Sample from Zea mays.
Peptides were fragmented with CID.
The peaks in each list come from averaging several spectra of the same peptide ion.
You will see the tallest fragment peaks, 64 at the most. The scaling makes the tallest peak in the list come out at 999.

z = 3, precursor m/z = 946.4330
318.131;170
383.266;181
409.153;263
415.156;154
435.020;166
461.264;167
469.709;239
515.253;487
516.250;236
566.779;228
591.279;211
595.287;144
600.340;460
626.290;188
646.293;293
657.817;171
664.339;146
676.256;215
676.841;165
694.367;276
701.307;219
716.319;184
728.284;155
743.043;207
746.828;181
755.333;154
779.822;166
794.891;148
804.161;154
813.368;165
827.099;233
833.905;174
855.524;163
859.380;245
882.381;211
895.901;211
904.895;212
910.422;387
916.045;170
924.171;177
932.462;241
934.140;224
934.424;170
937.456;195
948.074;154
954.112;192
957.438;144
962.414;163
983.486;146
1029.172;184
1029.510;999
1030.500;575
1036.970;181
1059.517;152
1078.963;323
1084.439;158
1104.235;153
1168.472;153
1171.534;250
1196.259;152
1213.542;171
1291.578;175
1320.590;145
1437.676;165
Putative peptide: LIYAGYSC[Carbamidomethyl]TQGWFC[Carbamidomethyl]TPC[Carbamidomethyl]TASPQLR
Confidence in the match: strong
Mods: carbamidomethylation on C8, carbamidomethylation on C14 and carbamidomethylation on C17
Formula: C125H185N33O37S3
Monoisotopic mass: 2836.2771 Da
Matched intensity: 32%
Assigned peaks: 409.153 [int(FC[Carbamidomethyl]T)], 461.264 [b4], 515.253 [y9(2+)], 600.340 [y5], 895.901 [y15-18(2+)], 904.895 [y15(2+)], 910.422 [b8-18], 932.462 [y8], 1029.510 [b9], 1030.500 [b9 M+1], 1078.963 [y18(2+)], 1437.676 [y12]